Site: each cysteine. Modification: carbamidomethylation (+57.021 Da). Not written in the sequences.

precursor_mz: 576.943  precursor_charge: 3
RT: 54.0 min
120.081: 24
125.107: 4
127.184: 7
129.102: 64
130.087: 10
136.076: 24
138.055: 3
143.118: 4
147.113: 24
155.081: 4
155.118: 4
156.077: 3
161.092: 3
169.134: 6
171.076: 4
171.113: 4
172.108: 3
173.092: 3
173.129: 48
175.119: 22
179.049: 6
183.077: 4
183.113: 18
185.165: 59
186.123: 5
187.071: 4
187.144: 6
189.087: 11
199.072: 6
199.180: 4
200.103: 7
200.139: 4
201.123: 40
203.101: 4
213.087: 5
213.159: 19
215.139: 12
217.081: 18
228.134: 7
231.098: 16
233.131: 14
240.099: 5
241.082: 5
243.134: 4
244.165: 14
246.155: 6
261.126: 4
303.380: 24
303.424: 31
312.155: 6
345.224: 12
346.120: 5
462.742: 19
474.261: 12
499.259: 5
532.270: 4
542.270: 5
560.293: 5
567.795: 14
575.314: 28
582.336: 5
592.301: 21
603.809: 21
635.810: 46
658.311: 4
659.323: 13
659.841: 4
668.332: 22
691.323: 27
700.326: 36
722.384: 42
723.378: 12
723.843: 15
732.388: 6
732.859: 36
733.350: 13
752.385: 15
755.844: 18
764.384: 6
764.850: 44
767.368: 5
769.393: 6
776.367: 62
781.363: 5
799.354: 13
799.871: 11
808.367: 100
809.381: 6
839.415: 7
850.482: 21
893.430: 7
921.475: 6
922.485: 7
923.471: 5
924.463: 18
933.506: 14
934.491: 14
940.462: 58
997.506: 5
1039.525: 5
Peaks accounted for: F immonium (120.08), a2 (173.13), y1 (175.12), b2-H2O (183.11), b2 (201.12), y2 (246.16), b3-H2O (312.16), y3 (345.22), y4 (474.26), y8++ (499.26), y10-CH4SO++ (560.29), y5 (575.31), y10++ (592.30), y11-CH4SO++ (603.81), y11++ (635.81), y12-CH4SO++ (668.33), y12-H2O++ (691.32), y12++ (700.33), y6 (722.38), y13-H2O++ (755.84), y13++ (764.85), y14-CH4SO++ (776.37), y14-H2O++ (799.35), y14++ (808.37), y7 (850.48), y8 (997.51)
Candidate: LSEESGEM[Oxidation]KFTEVAR
Confidence: firm, 99%
Modified residues: oxidation on M8; Theoretical neutral mass: 1727.8036 Da; Matched intensity: 46%; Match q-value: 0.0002; Observed mass: 1727.807 Da; Residues whose order the peaks leave open: G6-E7

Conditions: Peptides were produced with trypsin as the protease. The spectra were recorded with HCD fragmentation.